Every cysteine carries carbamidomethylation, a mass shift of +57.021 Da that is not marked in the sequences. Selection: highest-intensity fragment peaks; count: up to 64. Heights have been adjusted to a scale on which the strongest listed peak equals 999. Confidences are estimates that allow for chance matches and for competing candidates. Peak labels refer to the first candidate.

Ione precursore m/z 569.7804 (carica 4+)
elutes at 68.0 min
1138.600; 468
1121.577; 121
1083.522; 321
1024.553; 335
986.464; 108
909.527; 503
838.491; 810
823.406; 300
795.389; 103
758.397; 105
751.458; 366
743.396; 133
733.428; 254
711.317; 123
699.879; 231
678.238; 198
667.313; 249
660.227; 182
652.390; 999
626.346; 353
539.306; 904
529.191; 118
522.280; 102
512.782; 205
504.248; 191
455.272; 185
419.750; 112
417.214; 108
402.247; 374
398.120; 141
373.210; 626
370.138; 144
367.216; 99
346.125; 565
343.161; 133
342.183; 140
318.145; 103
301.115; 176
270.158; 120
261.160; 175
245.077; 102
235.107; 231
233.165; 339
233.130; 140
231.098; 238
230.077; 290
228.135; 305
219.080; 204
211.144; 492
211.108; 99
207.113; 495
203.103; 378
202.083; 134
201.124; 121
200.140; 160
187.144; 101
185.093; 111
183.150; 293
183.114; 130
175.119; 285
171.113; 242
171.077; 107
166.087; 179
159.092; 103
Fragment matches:
* 175.119 = y1 +R
* 402.247 = y3 +NL
* 539.306 = y4 +H
* 270.158 = y4^2+
* 652.390 = y5 +L
* 751.458 = y6 +V
* 838.491 = y7 +S
* 419.750 = y7^2+
* 909.527 = y8 +A
* 455.272 = y8^2+
* 1024.553 = y9 +D
* 512.782 = y9^2+
* 1138.600 = y10 +N
* 626.346 = y11^2+ +L
* 699.879 = y12^2+ +F
* 743.396 = y13^2+ +S
* 231.098 = b2 +TE
* 346.125 = b3 +D
* 678.238 = b6 +MSN
* 522.280 = y4-17
* 1121.577 = y10-17
* 660.227 = b6-18
* 203.103 = a2
* 183.114 = int. LS-18
* 200.140 = int. NL-28
* 201.124 = int. LS
* 202.083 = int. SN
* 207.113 = int. SF-28
* 219.080 = int. MS
* 228.135 = int. NL
* 230.077 = int. ND
* 233.165 = int. FL-28
* 235.107 = int. SF
* 245.077 = int. ED
* 261.160 = int. FL
* 301.115 = int. NDA
* 343.161 = int. LND
Top hit: TEDMSNLSFLNDASVLHNLR (confident, 99%)
Modified residues: none
Formula: C96H154N28O34S
Calculated mass: 2275.0903 Da
Error: +1.0 ppm
Intensity explained: 69%
Stretches of unproven order: T1-E2, M4-N6, N18-L19

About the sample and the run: Enzyme used for proteolysis: trypsin. Precursor fragmentation: HCD.